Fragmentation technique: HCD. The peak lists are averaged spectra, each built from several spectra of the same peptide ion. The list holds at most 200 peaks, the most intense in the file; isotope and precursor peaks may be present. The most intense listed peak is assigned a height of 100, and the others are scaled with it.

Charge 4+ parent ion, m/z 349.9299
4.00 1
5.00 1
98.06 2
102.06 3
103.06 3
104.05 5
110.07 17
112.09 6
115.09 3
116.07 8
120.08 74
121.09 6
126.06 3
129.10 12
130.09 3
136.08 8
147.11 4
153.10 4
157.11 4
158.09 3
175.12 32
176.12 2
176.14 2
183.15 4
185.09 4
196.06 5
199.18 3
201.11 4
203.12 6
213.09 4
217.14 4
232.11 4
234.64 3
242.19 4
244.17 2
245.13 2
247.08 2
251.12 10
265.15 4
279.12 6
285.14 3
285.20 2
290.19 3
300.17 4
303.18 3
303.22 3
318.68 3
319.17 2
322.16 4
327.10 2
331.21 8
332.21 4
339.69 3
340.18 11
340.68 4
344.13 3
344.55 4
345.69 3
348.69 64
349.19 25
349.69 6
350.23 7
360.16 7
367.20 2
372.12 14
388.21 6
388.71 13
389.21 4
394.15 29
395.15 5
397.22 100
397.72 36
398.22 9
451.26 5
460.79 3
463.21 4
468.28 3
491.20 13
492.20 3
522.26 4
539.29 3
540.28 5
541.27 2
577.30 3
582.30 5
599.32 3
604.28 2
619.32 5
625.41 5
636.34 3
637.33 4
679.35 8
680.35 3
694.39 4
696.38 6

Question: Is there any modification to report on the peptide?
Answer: No reportable modification.

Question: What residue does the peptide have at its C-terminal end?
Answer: Arginine, R.

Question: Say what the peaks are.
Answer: 175.12 y1, 468.28 y3, 234.64 y3++, 599.32 y4, 300.17 y4++, 696.38 y5, 397.22 y6++, 265.15 y6+++, 279.12 b2, 394.15 b3, 491.20 b4, 604.28 b5, 157.11 y1-H2O, 158.09 y1-NH3, 451.26 y3-NH3, 582.30 y4-NH3, 679.35 y5-NH3, 340.18 y5-NH3++, 388.71 y6-NH3++, 251.12 a2, 463.21 a4, 185.09 internal-DP-CO, 213.09 internal-DP, 247.08 internal-MD, 344.13 internal-MDP, 522.26 internal-PMHR, 619.32 internal-PPMHR, 104.05 Imm-M, 110.07 Imm-H, 112.09 Imm-R-NH3, 120.08 Imm-F, 121.09 Imm-F isotope, 176.12 y1 isotope, 340.68 y5-NH3++ isotope, 389.21 y6-NH3++ isotope, 395.15 b3 isotope, 397.72 y6++ isotope, 398.22 y6++ 2nd isotope, 492.20 b4 isotope, 680.35 y5-NH3 isotope

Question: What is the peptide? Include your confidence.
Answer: {"FMDPLPPMHRR": "very high, 99%"}

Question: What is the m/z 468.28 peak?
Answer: m/z 468.28 corresponds to y3, i.e. the last 3 residues (HRR), charge 1+.